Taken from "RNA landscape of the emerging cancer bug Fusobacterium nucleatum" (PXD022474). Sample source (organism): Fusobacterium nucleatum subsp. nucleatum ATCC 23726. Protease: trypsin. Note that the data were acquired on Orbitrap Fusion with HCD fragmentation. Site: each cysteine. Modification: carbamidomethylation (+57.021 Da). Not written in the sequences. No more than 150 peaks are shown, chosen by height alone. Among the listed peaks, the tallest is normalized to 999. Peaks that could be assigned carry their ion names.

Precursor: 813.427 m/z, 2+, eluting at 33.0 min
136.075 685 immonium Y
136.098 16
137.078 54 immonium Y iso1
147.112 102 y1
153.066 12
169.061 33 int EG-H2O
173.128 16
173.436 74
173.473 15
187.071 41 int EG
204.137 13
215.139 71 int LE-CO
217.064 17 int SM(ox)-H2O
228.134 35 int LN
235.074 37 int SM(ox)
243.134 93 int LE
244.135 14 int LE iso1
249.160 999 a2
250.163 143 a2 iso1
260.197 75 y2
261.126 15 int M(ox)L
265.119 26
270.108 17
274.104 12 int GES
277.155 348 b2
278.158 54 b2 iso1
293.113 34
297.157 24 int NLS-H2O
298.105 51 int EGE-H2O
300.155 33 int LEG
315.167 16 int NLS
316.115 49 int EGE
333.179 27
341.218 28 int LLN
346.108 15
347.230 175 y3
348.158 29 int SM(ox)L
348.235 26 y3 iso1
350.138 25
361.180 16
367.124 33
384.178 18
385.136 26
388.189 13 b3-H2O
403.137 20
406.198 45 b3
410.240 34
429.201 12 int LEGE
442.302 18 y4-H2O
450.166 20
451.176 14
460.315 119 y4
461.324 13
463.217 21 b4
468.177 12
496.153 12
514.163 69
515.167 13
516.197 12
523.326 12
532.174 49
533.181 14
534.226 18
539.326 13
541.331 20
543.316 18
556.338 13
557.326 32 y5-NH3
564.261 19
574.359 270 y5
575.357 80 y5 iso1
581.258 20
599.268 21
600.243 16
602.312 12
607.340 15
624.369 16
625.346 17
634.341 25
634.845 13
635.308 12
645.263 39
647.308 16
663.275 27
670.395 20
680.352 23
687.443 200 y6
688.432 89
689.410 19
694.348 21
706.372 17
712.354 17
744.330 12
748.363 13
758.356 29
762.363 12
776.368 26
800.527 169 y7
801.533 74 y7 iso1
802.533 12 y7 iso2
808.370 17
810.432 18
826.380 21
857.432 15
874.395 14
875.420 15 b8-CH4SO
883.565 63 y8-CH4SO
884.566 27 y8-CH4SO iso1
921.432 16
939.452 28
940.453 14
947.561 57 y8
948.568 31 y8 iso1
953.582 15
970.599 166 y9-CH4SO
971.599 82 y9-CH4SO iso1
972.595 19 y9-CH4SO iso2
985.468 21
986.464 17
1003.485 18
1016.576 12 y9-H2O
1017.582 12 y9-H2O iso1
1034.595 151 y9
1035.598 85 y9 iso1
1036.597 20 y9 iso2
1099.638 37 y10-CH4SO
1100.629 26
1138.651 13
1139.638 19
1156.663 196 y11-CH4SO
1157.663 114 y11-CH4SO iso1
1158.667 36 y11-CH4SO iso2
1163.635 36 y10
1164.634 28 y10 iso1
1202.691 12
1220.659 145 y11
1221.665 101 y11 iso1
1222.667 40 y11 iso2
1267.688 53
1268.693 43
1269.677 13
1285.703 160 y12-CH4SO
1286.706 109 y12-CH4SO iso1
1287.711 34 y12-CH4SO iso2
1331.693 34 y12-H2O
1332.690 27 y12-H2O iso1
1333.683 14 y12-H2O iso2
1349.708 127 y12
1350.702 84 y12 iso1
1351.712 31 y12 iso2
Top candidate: YLEGESM(ox)LLNLSLK
Est. probability: 99%
Formula: C72H120N16O24S
Calculated mass: 1624.8382 Da
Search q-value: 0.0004
Source protein: Cysteine desulfurase (nifS, D5RE20)
Protein's organism: Fusobacterium nucleatum
Observed mass: 1624.839 Da